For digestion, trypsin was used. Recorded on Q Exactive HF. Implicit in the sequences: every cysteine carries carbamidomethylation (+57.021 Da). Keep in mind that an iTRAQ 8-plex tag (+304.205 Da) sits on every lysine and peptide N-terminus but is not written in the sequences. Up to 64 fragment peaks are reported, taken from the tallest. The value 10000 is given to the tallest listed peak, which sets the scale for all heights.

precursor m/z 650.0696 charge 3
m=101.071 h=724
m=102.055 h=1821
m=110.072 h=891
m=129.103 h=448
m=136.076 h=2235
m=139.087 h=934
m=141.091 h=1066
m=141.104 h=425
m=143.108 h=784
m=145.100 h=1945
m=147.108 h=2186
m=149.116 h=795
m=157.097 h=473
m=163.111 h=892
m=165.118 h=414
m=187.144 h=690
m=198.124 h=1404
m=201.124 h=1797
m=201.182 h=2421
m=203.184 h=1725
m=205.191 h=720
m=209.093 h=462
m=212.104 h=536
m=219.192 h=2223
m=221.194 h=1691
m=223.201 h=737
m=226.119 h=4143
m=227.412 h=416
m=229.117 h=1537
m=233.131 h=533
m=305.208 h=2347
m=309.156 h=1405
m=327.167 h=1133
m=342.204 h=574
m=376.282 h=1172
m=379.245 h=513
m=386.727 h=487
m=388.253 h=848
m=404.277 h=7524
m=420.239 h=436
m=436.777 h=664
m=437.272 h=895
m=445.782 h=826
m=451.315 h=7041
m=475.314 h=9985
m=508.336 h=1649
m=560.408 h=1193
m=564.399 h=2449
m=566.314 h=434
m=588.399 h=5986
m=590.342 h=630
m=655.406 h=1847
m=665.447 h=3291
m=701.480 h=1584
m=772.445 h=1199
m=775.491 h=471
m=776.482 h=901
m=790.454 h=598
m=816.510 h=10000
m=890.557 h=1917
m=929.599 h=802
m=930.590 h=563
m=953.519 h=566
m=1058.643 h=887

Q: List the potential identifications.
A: VAILDIEPQTLK
Probability correct: 99%

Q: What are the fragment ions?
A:
m/z 451.32: y1
m/z 564.40: y2
m/z 665.45: y3
m/z 890.56: y5
m/z 445.78: y5 2+
m/z 404.28: b1
m/z 475.31: b2
m/z 588.40: b3
m/z 701.48: b4
m/z 816.51: b5
m/z 929.60: b6
m/z 1058.64: b7
m/z 775.49: y4-H2O
m/z 776.48: y4-NH3
m/z 388.25: y4-H2O 2+
m/z 436.78: y5-H2O 2+
m/z 437.27: y5-NH3 2+
m/z 376.28: a1
m/z 560.41: a3
m/z 198.12: int(PQ-CO)
m/z 201.12: int(LD-CO)
m/z 226.12: int(PQ)
m/z 229.12: int(LD)
m/z 309.16: int(PQT-H2O)
m/z 327.17: int(PQT)
m/z 101.07: imm(Q)
m/z 102.06: imm(E)
m/z 305.21: whole tag

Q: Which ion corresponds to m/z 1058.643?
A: Peak m/z 1058.643 -> b7: the first 7 residues (VAILDIE), charge 1+.

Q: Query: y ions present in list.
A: y1, y2, y3 and y5.

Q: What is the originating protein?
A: 55 kDa erythrocyte membrane protein (MPP1, A0A452ELI7), residues 375 to 386.